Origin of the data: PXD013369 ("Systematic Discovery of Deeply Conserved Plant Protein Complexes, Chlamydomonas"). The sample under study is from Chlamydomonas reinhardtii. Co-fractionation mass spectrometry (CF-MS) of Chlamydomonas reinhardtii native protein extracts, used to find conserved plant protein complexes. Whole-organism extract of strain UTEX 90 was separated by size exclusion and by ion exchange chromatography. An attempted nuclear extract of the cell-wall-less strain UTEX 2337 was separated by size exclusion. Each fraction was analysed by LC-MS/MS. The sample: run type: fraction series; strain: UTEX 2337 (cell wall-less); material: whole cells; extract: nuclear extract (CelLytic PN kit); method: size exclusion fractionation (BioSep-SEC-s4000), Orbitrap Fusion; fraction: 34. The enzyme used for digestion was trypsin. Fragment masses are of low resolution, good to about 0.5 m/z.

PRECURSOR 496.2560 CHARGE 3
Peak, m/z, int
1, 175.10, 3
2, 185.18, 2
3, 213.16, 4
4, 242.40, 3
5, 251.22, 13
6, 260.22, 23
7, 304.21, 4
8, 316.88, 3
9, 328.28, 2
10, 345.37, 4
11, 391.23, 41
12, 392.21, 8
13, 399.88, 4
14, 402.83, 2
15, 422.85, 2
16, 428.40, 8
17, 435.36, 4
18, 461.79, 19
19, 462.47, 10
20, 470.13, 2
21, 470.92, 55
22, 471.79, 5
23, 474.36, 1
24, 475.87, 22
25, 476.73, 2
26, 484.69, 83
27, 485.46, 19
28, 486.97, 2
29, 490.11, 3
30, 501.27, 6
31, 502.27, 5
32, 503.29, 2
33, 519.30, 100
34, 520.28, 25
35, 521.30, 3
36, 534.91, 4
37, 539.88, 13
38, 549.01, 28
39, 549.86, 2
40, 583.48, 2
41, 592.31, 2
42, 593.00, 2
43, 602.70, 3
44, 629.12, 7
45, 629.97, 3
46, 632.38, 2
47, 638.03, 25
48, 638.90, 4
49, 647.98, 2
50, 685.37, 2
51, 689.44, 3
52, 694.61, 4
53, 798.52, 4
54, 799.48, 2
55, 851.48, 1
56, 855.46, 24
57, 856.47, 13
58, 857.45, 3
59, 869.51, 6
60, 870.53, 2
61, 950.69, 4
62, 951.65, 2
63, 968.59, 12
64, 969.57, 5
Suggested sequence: VLVHAYN[+0.9840]GIQSER
Probability: 70%
Competing matches: something else - 30%
Neutral mass: 1485.746 Da
Fragment annotation:
* 175.10 = y1
* 185.18 = a2
* 213.16 = b2
* 260.22 = y4²⁺
* 304.21 = y2
* 316.88 = y5²⁺
* 345.37 = y6²⁺
* 391.23 = y3
* 392.21 = y3 isotope
* 399.88 = b7²⁺
* 402.83 = y7²⁺
* 428.40 = b8²⁺
* 475.87 = b9-H2O²⁺ or y8-NH3²⁺
* 484.69 = b9²⁺ or y8²⁺
* 501.27 = y4-H2O
* 519.30 = y4
* 539.88 = b10-H2O²⁺
* 549.01 = b10²⁺
* 592.31 = b11²⁺
* 632.38 = y5
* 638.03 = y11²⁺
* 689.44 = y6
* 694.61 = y12²⁺
* 798.52 = b7
* 799.48 = b7 isotope
* 855.46 = b8
* 856.47 = b8 isotope
* 968.59 = b9
* 969.57 = b9 isotope